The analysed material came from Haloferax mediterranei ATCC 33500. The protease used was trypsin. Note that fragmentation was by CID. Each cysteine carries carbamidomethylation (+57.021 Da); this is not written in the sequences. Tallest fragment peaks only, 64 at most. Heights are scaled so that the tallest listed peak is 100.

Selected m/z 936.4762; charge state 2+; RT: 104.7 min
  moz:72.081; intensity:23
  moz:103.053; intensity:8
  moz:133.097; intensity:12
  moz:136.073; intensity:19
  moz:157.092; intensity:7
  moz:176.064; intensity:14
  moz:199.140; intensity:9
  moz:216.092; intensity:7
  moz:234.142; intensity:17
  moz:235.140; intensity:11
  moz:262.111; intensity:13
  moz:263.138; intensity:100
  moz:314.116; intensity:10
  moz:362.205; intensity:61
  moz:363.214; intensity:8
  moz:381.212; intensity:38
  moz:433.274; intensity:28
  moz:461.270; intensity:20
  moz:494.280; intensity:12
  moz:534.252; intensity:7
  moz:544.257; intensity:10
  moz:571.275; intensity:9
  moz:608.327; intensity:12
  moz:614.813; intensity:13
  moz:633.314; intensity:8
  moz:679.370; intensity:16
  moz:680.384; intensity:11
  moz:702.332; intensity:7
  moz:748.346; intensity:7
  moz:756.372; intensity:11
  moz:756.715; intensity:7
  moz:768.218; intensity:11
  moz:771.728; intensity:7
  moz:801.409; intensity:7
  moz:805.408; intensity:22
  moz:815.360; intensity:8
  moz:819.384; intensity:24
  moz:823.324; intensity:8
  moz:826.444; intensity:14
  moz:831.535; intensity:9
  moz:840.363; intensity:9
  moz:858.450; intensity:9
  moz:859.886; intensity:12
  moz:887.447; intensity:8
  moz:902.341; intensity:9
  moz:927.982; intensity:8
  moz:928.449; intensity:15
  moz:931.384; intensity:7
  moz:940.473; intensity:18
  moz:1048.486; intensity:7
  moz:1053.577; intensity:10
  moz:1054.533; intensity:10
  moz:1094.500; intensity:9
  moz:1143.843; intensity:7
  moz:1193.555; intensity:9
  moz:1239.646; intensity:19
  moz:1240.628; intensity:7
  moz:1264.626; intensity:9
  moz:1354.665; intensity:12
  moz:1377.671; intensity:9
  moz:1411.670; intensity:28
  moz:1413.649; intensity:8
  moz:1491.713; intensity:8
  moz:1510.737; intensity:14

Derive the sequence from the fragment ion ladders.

A precursor at m/z 936.4762 with charge 2+ means a neutral mass of 1870.938 Da.

y fragments, read from the C-terminus, starting with one water and one proton (19.018):
y2 234.142: +215.124 = a gap that fits K + S (order open)
y3 381.212: +147.070 = F
y5 608.327: +227.115 = a gap that fits L/I + N, or Q + V (order open)
y6 679.370: +71.043 = A
y7 826.444: +147.074 = F
y8 940.473: +114.029 = N
y9 1053.577: +113.104 = L/I
y? 1239.646: +186.069 = a gap that fits W, or A + D, or E + G (order open)
y? 1354.665: +115.019 = D
y? 1411.670: +57.005 = G
y? 1510.737: +99.067 = V
MH+ minus the last y ion: 361.21 = an unassigned stretch

From the N-terminus, the b series, with one proton (1.007) as its origin:
b2 263.138: +262.131 = a gap that fits V + Y (order open)
b3 362.205: +99.067 = V
b4 461.270: +99.065 = V
b6 633.314: +172.044 = a gap that fits D + G (order open)
b7 748.346: +115.032 = D
b8 819.384: +71.038 = A
b? 1264.626: +445.242 = an unassigned stretch

These steps get as far as [262.131]VVGDDALNFA[227.115]F[215.124], leaving the gaps open. I and L are not distinguished.

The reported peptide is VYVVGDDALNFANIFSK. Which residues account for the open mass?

VY weighs 262.132, for the gap of 262.131.
NI weighs 227.127, for the gap of 227.115.
SK weighs 215.127, for the gap of 215.124.
The whole peptide comes to 1870.947 Da, against 1870.938 measured.

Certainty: 0.99
Interpreted peaks:
234.142  y2
381.212  y3
608.327  y5
679.370  y6
826.444  y7
940.473  y8
1053.577  y9
1239.646  y11
1354.665  y12
1411.670  y13
1510.737  y14
805.408  y15²⁺
263.138  b2
362.205  b3
461.270  b4
633.314  b6
748.346  b7
819.384  b8
1193.555  b11
1264.626  b12
1491.713  b14
235.140  a2
433.274  a4
927.982  prec-NH3²⁺
72.081  imm V
136.073  imm Y